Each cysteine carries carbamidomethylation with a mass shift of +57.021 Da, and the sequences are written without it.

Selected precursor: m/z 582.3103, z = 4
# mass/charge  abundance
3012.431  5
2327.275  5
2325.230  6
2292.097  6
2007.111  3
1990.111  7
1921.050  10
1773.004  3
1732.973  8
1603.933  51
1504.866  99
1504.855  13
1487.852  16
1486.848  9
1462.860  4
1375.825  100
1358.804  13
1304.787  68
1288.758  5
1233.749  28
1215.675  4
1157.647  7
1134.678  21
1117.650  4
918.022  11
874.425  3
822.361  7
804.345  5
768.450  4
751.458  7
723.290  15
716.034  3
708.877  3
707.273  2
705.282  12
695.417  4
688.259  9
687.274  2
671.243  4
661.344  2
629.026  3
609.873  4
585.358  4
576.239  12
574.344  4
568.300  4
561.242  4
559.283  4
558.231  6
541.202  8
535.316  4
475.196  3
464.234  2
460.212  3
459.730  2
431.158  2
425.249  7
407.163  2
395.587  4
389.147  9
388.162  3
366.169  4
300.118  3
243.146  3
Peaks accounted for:
751.458  y6
1134.678  y9
1233.749  y10
1304.787  y11
1375.825  y12
1504.866  y13
1603.933  y14
535.316  y14(3+)
1732.973  y15
1921.050  y17
723.290  b6
822.361  b7
1117.650  y9-NH3
1358.804  y12-NH3
1486.848  y13-H2O
1487.852  y13-NH3
388.162  b3-H2O
389.147  b3-NH3
475.196  b4-H2O
576.239  b5-H2O
705.282  b6-H2O
804.345  b7-H2O
Leading candidate: QNYSTEVEAAVNRLVNLHLR
Certainty: 0.90
Molecular formula: C100H164N32O32 | Calculated mass: 2325.2189 Da | Precursor error: -2.9 ppm | Explained intensity: 73% | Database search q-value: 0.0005 | Order not fixed by the main ion series: Q1-Y3, S4-T5, N12-L14, V15-R20

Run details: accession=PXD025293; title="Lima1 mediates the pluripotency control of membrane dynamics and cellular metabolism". The origin of the sample is Mus musculus. Recorded for this sample: treatment: proximity-dependent biotinylation of Lima1 interactors; extract: anti-biotin antibody enrichment of biotinylated peptides. Peptides were produced with trypsin as the protease. The instrument was timsTOF Pro. Fragment peaks have been charge-reduced to 1+ wherever their charge could be determined.